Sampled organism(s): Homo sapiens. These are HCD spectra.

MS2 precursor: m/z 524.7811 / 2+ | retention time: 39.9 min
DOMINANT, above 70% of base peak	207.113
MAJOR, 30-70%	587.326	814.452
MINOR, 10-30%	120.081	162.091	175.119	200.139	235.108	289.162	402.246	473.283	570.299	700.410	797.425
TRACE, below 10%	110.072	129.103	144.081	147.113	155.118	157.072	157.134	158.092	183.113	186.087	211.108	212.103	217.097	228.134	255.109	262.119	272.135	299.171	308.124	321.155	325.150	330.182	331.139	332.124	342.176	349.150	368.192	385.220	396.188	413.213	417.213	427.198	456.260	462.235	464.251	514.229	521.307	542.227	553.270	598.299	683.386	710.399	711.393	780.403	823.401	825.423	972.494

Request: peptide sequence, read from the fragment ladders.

The 2+ precursor ion, m/z 524.7811, has neutral mass 1047.548 Da.

y series from the C-terminal end, starting value H2O + H+ (19.018):
y1 175.119: +156.101 = R
y2 289.162: +114.043 = N
y3 402.246: +113.084 = L/I
y4 473.283: +71.037 = A
y5 587.326: +114.043 = N
y6 700.410: +113.084 = L/I
y7 814.452: +114.042 = N
Intact peptide (MH+) less the final y ion: 234.10 = a gap that may be A + Y, or F + S, or H + P (this step gives no order)

Series: b; read from: N-terminus; start: a proton (1.007):
b2 235.108: +234.101 = a gap that may be A + Y, or F + S, or H + P (this step gives no order)
b3 349.150: +114.042 = N
b4 462.235: +113.085 = L/I

Result: <234.101>NLNALNR, incomplete where a mass is shown. I and L are not distinguished.

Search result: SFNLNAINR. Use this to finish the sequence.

Gap 234.101 -> SF (234.100)
Its calculated mass is 1047.546 Da, and the precursor gives 1047.548.

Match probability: 99%
Identified fragments: imm(F) 120.081, y1-NH3 158.092, y1 175.119, int. NA 186.087, int. NL-CO 200.139, a2 207.113, b2-H2O 217.097, int. NL 228.134, b2 235.108, int. FN 262.119, y2-NH3 272.135, y2 289.162, int. LNA 299.171, a3 321.155, b3-H2O 331.139, b3-NH3 332.124, int. NLN 342.176, b3 349.150, y3-NH3 385.220, y3 402.246, int. NLNA 413.213, y4-NH3 456.260, b4 462.235, y4 473.283, y5-NH3 570.299, y5 587.326, y6-NH3 683.386, y6 700.410, y7-NH3 797.425, y7 814.452